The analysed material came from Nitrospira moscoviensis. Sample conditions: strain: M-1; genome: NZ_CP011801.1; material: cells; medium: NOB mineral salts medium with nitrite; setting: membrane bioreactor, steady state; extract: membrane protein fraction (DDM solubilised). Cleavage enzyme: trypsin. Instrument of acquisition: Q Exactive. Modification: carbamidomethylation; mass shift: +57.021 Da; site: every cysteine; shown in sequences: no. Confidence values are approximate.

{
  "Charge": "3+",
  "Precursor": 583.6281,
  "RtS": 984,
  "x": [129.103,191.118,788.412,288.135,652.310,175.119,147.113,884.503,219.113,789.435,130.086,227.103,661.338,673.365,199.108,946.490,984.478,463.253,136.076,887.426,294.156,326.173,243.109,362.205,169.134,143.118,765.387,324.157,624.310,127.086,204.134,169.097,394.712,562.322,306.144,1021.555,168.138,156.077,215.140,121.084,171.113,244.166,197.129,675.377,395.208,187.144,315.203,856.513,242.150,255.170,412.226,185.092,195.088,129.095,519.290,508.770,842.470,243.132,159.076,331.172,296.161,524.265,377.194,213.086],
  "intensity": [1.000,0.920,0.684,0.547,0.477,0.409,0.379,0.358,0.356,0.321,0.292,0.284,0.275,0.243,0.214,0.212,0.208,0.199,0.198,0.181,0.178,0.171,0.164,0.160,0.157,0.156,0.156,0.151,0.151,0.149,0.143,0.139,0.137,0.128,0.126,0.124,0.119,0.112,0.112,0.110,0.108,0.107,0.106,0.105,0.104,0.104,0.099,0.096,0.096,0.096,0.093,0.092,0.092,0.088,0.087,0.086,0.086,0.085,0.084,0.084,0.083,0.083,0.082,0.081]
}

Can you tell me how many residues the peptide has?
16 amino acid residues.

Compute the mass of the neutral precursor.
Multiplying (m/z − 1.00728) by 3 gives a neutral mass of 1747.862 Da.

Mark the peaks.
147.113 → y_1
661.338 → y_6
331.172 → y_6++
887.426 → y_8
984.478 → y_9
195.088 → b_2
294.156 → b_3
395.208 → b_4
652.310 → b_6
765.387 → b_7
129.103 → y_1-H2O
130.086 → y_1-NH3
377.194 → b_4-H2O
624.310 → a_6

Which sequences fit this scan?
1. HGVTQELPPEPASMQK, 0.98
Probable second peptide in the scan: AFSAPEVTGTGK, charge 2, m/z 582.80; its peaks: y_2 204.134, b_2 219.113, b_3 306.144, y_4 362.205, y_5 463.253, y_6 562.322, y_8 788.412, y_10 946.490